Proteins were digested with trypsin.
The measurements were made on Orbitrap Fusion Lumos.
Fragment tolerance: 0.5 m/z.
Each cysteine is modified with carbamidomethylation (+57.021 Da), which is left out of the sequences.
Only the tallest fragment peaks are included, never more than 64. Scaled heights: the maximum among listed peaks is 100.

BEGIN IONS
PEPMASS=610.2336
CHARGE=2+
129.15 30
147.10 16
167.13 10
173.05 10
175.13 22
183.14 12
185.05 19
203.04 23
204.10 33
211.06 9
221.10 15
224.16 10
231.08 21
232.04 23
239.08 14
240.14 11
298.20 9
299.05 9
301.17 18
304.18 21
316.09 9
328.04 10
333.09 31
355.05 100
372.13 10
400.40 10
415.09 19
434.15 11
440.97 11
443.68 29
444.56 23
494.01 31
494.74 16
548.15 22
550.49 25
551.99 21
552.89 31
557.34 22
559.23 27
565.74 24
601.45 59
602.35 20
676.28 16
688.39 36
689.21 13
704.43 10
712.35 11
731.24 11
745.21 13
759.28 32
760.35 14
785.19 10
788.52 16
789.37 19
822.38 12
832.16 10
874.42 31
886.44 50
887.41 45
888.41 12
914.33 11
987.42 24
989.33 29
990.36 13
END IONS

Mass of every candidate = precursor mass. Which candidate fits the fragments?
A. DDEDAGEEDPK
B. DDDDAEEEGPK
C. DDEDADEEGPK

The answer is B.

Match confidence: near certain, 99%
Marked peaks: y1-H2O (129.15), y1 (147.10), a2 (203.04), b2 (231.08), y3 (301.17), b3-H2O (328.04), y10^2 (552.89), y5 (559.23), precursor-H2O^2 (601.45), y6 (688.39), y6 iso1 (689.21), y7 (759.28), y7 iso1 (760.35), y8 (874.42), y9 (989.33), y9 iso1 (990.36)